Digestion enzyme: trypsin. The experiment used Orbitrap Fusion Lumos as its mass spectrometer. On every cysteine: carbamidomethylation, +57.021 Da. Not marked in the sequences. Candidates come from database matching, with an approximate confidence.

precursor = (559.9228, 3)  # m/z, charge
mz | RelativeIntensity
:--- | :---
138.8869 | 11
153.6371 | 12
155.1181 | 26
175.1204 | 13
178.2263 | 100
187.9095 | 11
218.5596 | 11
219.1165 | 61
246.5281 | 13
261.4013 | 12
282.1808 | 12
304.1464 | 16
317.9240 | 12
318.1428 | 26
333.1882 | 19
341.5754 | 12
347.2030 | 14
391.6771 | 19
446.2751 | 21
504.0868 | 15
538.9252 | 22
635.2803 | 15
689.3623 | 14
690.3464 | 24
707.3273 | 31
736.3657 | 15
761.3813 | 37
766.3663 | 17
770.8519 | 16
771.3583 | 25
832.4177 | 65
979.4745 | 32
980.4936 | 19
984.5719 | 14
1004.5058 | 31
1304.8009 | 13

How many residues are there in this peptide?
15 amino acid residues.

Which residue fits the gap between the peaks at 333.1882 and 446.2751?
The separation is 113.0869, consistent with leucine or isoleucine (L/I) at residue mass 113.0841.

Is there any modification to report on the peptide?
Modified: yes (oxidation on M1).

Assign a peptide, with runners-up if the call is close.
M[+15.9949]VEEGHFAAEDIASR
Conf.: near certain
Other possibilities: none close

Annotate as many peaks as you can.
832.4177 y_8; 219.1165 a_2; 761.3813 y_7; 979.4745 y_9; 707.3273 y_13-18(2+); 690.3464 y_6; 446.2751 y_4; 333.1882 y_3; 635.2803 b_6-64; 175.1204 y_1

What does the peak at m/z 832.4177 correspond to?
The ion at m/z 832.4177 is y_8, corresponding to the last 8 residues (AAEDIASR), charge 1+.

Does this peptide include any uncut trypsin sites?
Missed cleavages: none.

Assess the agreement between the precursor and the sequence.
Theoretical m/z 559.9228; mass error +0.1 ppm.

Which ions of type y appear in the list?
y1, y3, y4, y6, y7, y8 and y9.